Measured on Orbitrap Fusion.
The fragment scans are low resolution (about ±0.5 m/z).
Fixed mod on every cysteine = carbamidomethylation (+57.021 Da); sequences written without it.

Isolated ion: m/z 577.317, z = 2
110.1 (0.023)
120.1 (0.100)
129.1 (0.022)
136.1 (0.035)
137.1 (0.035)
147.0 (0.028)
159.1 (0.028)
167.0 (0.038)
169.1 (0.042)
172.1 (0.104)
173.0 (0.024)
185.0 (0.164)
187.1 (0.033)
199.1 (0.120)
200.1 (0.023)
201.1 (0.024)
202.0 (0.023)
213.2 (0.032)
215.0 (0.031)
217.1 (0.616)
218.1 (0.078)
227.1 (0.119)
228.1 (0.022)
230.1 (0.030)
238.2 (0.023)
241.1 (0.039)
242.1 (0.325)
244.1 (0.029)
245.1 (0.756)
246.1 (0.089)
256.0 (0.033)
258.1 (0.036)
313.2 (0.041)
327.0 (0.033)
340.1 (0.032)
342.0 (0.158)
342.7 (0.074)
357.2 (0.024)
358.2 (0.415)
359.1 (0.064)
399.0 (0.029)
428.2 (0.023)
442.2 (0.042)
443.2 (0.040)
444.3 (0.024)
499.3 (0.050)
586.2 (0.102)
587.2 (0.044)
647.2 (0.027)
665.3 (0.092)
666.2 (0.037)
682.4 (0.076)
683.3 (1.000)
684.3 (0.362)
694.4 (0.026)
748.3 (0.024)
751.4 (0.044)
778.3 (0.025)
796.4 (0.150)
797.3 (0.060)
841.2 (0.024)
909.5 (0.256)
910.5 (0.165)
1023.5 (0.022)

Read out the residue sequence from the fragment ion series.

Precursor: m/z 577.317; charge: 2+; neutral mass: 1152.619 Da.

The y series goes from the C-terminus, and its starting value is water plus a proton (19.018):
y ion 185.0: +166.0 = a gap (residues unknown)
y ion 242.1: +57.1 = G
y ion 357.2: +115.1 = D
y ion 428.2: +71.0 = A
y ion 499.3: +71.1 = A
y ion 586.2: +86.9 = S
y ion 683.3: +97.1 = P
y ion 796.4: +113.1 = L/I
y ion 909.5: +113.1 = L/I
Remainder from the last y ion to MH+: 244.1 = possibly D + E, or F + P, or L/I + M, or M(+15.99) + P (order not shown)

b ions, from the N-terminus, starting at a proton (1.007):
b2 245.1: +244.1 = possibly D + E, or F + P, or L/I + M, or M(+15.99) + P (order not shown)
b3 358.2: +113.1 = L/I

These singly charged ions give only part of the sequence: (244.1 Da)LLPSAADG(166.0 Da). Each L may be isoleucine.

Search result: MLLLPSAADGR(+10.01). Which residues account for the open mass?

- ML: calculated 244.125, observed 244.1
- R(+10.01): calculated 166.109, observed 166.0
Peptide mass: 1152.620 Da (calculated).

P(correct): 99%
Ion assignments:
185.0: y1
242.1: y2
357.2: y3
428.2: y4
499.3: y5
586.2: y6
683.3: y7
342.0: y7²⁺
796.4: y8
909.5: y9
245.1: b2
358.2: b3
167.0: y1-H2O
665.3: y7-H2O
778.3: y8-H2O
227.1: b2-H2O
217.1: a2
359.1: b3 M+1
587.2: y6 M+1
684.3: y7 M+1
910.5: y9 M+1